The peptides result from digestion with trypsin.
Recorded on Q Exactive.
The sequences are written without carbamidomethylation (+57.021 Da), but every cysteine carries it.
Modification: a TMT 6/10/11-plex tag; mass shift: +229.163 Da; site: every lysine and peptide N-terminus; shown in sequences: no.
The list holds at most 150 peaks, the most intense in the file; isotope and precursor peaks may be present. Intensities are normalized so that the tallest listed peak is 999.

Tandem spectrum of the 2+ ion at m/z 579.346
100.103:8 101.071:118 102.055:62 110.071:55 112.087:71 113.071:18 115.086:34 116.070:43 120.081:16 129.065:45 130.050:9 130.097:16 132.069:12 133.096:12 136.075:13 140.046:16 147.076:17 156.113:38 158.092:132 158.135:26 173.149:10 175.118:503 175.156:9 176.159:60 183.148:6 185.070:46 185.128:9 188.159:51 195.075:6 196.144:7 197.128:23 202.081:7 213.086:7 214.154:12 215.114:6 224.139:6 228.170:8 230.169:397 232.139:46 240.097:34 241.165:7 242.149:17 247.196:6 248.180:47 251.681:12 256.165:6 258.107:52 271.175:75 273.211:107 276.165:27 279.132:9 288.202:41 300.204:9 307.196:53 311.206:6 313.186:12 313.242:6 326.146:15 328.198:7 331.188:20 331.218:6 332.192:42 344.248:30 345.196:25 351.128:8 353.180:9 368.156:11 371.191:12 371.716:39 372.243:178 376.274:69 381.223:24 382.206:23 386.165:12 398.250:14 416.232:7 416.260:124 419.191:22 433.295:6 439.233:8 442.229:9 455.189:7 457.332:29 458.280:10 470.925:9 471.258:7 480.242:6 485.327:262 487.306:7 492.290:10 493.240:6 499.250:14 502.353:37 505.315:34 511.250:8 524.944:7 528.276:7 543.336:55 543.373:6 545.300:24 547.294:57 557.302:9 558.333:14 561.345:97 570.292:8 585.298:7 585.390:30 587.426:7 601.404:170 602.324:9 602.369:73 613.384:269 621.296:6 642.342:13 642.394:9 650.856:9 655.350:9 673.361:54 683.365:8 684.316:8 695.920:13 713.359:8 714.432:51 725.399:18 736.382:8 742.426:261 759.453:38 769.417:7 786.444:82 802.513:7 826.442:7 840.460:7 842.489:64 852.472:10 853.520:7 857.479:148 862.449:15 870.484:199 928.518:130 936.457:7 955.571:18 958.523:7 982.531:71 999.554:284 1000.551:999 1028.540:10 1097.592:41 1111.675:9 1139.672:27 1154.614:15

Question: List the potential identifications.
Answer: AALQEQLR
Confidence: very strong, 99%
Also possible: none in contention

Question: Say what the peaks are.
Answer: 101.07 immonium Q, 102.06 immonium E, 112.09 immonium R-NH3, 158.09 y1-NH3, 175.12 y1, 230.17 cleaved tag, 271.18 y2-NH3, 273.21 a1, 288.20 y2, 313.19 int. ALQ, 344.25 a2, 353.18 int. LQE-H2O, 368.16 int. QEQ-H2O, 371.19 int. LQE, 372.24 b2, 386.17 int. QEQ, 398.25 y3-H2O, 416.26 y3, 442.23 int. ALQE, 457.33 a3, 485.33 b3, 499.25 int. LQEQ, 528.28 y4-NH3, 545.30 y4, 585.39 a4, 613.38 b4, 655.35 y5-H2O, 673.36 y5, 714.43 a5, 725.40 b5-NH3, 742.43 b5, 769.42 y6-NH3, 786.44 y6, 840.46 y7-NH3, 842.49 a6, 852.47 b6-H2O, 857.48 y7, 870.48 b6

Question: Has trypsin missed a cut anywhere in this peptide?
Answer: None.

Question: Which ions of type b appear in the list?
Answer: b2, b3, b4, b5 and b6.

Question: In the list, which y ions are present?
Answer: y1, y2, y3, y4, y5, y6 and y7.

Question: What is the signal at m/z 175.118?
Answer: The identity of the m/z 175.118 peak is y1: the last residue (R), charge 1+.